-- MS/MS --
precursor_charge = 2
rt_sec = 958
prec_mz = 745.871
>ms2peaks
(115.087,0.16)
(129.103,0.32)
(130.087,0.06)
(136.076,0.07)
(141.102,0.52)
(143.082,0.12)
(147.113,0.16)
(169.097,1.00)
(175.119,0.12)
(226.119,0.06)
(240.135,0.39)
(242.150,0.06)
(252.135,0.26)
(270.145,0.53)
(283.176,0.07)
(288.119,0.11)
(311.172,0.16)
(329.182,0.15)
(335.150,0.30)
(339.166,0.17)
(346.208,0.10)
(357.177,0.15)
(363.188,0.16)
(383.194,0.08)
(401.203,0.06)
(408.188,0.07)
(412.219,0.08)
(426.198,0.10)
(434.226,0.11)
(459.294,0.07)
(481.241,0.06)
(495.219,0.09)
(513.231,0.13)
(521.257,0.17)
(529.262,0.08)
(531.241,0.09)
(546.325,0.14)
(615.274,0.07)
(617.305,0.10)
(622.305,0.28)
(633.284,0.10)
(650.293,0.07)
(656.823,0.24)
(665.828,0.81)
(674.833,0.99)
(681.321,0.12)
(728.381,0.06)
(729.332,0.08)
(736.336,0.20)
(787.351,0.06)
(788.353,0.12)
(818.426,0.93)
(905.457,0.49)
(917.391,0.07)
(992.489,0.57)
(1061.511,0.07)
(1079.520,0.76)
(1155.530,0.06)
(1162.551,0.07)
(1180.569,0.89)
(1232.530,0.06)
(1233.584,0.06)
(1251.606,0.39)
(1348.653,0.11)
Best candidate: AAPATSSSPVTSASEK
Estimated confidence: almost certain
Modifications: none
Elemental formula: C61H103N17O26
Share of listed intensity explained: 78%
Cleavages seen: 12 of 15
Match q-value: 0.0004
Protein match: Elongation factor 1-delta-like isoform X1 (LOC116290423, A0A6P8HL25)
Precursor neutral mass: 1489.727 Da
Peptide ends: one end was not made by the enzyme
Peak labels: 115.09 [a(2)] | 129.10 [y(1)-H2O] | 130.09 [y(1)-NH3] | 141.10 [internal-AP-CO] | 143.08 [b(2)] | 147.11 [y(1)] | 169.10 [internal-AP] | 240.14 [b(3)] | 252.14 [internal-PAT-H2O] | 270.15 [internal-PAT] | 283.18 [a(4)] | 288.12 [internal-ASE] | 311.17 [b(4)] | 357.18 [internal-PATS] | 363.19 [y(3)] | 401.20 [y(8)-NH3^2] | 412.22 [b(5)] | 434.23 [y(4)] | 481.24 [b(6)-H2O] | 521.26 [y(5)] | 531.24 [internal-PATSSS] | 617.31 [y(13)-H2O^2] | 622.31 [y(6)] | 665.83 [y(14)-H2O^2] | 674.83 [y(14)^2] | 818.43 [y(8)] | 905.46 [y(9)] | 992.49 [y(10)] | 1061.51 [y(11)-H2O] | 1079.52 [y(11)] | 1162.55 [y(12)-H2O] | 1180.57 [y(12)] | 1251.61 [y(13)] | 1348.65 [y(14)]

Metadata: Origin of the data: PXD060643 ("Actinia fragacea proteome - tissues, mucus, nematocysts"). Source organism: Actinia fragacea. Sample conditions: extract: SDT buffer protein extract, trypsin digest. Protease for the digest: trypsin. For these measurements the instrument was Q Exactive HF and fragmentation was done by HCD.